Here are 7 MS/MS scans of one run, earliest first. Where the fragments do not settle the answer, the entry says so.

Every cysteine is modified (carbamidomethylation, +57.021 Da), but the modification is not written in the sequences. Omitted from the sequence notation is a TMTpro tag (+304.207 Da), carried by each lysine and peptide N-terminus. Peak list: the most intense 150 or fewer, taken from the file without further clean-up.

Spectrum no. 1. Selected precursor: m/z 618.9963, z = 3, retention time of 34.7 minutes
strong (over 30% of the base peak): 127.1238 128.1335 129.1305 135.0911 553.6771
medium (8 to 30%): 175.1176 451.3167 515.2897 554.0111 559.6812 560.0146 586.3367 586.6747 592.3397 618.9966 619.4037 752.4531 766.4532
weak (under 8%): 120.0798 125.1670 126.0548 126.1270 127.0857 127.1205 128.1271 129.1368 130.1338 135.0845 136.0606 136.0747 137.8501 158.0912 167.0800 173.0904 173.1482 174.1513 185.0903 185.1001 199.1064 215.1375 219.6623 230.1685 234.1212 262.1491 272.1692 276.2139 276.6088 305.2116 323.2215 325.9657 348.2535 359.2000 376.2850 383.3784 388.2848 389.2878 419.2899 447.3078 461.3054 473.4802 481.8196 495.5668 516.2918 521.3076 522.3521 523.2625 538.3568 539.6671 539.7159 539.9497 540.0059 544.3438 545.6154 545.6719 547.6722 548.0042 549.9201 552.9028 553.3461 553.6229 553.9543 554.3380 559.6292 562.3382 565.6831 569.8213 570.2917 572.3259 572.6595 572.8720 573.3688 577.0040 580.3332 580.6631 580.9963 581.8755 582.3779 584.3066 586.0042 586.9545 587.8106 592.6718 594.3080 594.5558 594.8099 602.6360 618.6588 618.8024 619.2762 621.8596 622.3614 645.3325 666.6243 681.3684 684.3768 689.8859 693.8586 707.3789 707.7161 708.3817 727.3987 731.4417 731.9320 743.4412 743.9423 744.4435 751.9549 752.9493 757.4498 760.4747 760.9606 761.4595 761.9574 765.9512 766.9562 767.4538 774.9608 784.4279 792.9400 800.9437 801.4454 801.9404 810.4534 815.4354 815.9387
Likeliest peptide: unassigned

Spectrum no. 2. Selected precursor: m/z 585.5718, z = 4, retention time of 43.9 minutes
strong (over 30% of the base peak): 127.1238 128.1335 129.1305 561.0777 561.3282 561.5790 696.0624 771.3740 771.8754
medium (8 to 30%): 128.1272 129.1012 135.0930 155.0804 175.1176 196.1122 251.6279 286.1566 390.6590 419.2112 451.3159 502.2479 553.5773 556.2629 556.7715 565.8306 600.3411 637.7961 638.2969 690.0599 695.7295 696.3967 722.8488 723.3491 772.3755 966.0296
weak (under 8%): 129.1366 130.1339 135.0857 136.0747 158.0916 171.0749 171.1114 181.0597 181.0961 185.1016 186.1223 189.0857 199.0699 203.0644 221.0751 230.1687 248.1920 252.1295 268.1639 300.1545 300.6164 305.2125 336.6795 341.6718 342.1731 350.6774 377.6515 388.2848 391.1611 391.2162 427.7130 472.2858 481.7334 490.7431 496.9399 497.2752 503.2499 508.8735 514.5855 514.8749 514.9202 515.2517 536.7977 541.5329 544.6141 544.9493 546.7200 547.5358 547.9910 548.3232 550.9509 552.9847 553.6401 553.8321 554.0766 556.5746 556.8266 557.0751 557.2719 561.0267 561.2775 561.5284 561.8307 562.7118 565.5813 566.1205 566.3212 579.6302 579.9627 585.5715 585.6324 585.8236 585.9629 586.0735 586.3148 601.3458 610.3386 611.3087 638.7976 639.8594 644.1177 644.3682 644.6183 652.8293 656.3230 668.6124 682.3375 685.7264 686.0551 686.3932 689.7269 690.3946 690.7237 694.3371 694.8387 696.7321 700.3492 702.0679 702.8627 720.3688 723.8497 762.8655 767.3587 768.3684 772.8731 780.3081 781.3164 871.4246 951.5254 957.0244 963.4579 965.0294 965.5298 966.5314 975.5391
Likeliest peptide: unassigned

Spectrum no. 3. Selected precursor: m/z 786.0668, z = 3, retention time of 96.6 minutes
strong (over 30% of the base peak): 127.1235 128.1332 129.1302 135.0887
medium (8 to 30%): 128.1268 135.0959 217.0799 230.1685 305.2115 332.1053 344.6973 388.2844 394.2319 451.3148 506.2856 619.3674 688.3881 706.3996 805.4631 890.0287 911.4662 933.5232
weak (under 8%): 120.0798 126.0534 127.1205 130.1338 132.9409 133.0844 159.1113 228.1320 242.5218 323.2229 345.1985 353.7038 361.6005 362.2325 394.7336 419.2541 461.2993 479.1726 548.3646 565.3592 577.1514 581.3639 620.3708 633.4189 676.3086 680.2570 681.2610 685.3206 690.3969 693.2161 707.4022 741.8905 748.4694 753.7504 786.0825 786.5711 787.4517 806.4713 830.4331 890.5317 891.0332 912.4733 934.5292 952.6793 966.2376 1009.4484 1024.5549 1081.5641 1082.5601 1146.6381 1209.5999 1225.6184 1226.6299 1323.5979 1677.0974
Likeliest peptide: no peptide assigned

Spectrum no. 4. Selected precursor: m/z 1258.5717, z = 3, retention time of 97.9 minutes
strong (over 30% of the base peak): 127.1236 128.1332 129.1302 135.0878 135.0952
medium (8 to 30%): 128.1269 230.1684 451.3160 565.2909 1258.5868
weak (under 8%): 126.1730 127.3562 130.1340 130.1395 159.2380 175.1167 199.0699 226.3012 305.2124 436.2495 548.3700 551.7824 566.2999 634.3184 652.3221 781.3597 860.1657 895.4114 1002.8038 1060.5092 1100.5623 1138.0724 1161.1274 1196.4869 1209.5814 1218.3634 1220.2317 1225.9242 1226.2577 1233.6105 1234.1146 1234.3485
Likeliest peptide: no confident match

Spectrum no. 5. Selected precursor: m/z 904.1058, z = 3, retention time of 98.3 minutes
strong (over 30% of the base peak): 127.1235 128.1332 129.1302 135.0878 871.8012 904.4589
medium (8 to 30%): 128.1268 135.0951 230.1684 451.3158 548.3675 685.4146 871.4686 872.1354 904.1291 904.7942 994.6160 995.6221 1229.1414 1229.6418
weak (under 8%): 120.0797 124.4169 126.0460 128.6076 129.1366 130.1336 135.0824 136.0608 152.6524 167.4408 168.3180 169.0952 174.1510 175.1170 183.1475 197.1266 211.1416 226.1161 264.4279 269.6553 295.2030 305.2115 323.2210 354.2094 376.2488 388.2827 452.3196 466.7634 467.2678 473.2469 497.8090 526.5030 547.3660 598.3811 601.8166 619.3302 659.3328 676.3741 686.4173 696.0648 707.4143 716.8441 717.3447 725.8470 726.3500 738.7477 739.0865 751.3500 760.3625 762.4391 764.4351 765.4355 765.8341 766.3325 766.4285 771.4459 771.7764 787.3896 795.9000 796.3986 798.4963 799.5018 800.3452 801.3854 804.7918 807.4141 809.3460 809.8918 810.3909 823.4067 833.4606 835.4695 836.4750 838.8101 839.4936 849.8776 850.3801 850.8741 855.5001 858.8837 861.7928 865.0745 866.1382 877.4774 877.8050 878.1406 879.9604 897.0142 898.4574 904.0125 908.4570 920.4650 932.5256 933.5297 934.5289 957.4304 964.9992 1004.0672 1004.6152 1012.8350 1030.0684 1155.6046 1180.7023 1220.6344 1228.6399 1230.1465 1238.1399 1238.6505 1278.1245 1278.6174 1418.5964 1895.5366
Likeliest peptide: no reliable match

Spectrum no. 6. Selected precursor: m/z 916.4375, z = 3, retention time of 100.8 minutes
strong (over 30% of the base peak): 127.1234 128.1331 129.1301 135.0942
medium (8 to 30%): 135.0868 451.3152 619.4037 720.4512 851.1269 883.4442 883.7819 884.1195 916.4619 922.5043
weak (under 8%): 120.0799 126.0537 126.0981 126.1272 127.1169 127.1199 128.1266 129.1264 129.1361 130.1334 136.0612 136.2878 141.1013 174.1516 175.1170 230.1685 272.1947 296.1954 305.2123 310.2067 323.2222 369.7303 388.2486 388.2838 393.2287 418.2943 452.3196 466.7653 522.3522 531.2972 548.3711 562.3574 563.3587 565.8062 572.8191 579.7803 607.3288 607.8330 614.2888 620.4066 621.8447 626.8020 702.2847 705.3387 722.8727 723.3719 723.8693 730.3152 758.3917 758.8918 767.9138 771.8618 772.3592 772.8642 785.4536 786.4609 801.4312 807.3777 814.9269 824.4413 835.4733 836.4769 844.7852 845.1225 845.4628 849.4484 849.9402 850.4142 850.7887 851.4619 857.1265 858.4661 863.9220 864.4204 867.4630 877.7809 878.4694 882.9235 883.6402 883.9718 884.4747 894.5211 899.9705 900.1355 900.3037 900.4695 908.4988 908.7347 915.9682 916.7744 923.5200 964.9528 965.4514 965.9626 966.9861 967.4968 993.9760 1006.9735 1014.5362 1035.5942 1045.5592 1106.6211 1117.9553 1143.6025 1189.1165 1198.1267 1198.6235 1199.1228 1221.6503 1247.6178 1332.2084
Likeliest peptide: no confident match

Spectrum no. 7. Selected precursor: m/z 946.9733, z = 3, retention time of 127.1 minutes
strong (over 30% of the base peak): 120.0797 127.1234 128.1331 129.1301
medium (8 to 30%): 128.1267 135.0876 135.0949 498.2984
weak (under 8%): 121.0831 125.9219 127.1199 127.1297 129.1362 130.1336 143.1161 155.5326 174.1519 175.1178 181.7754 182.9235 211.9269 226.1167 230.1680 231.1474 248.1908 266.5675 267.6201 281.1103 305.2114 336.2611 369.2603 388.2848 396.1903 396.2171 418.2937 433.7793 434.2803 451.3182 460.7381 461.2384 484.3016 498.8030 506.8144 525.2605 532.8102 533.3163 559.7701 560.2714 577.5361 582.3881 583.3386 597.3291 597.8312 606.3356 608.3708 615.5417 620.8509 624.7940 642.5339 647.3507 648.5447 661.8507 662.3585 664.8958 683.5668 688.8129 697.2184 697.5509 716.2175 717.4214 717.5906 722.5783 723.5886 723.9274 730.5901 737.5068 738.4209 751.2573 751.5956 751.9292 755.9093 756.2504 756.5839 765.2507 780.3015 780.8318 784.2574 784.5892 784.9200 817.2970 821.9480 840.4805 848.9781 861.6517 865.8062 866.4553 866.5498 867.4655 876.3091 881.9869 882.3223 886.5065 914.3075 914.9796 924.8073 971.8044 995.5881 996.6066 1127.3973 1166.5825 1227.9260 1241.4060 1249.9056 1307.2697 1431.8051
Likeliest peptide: no reliable match

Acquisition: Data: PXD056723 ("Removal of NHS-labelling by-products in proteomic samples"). Species listed for the study: Homo sapiens and Bos taurus. The study develops a post-labelling treatment to reverse over-labelling of serine, threonine and tyrosine residues by NHS-ester isobaric (TMT) reagents, aiming to improve identification and quantitation. A BSA/casein digest was treated with methanol, ammonium hydroxide, hydroxylamine or methylamine, and TMTpro-labelled Expi293 human cell peptides were quenched with Tris, hydroxylamine or methylamine, then pooled and phospho-enriched to test compatibility with phosphopeptides. Tryptic digests labelled with TMTpro, quenched/treated with Tris, hydroxylamine or methylamine (or methanol, ammonium hydroxide for protein mix, 3 h); channels pooled and phosphopeptides enriched with magnetic Zr IMAC beads; LC-MS/MS on Orbitrap Ascend. Sample details: strain: Expi293; material: cell line tryptic peptides; treatment: pooled quench conditions; extract: phosphopeptide enriched (Zr IMAC); pooled channels: Tris, hydroxylamine, methylamine quench. Proteolysis was carried out with trypsin. Instrument and fragmentation method: Orbitrap Ascend, HCD.